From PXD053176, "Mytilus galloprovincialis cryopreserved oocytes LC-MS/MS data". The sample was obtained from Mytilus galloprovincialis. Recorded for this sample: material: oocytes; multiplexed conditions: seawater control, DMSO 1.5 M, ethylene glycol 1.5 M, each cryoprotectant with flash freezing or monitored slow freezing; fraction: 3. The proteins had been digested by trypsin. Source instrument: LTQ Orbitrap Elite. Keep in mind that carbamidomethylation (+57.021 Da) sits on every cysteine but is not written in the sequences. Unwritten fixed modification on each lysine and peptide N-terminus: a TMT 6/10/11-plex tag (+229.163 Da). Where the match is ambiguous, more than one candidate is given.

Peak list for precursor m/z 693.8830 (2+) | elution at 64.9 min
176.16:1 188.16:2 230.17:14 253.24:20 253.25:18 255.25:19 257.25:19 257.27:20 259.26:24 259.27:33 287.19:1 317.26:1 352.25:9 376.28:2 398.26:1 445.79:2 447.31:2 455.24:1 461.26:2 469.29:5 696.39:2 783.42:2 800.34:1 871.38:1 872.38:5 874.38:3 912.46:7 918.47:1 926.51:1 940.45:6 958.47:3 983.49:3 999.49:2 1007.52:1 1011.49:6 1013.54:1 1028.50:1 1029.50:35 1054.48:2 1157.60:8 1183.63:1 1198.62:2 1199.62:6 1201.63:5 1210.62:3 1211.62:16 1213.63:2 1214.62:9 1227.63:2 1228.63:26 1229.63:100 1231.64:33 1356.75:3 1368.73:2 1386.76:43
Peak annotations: intact tag at 230.17, b1 at 287.19, y1 at 376.28, y2 at 447.31, y6-NH3++ at 455.24, b3 at 461.26, a7 at 912.46, y6 at 926.51, b7 at 940.45, a8 at 983.49, b8 at 1011.49, y7 at 1013.54, prec at 1386.76
Likeliest peptide: GSSLQSEAK, carrying a sodium ion in place of a proton (+21.982 Da) at an undetermined site (tentative)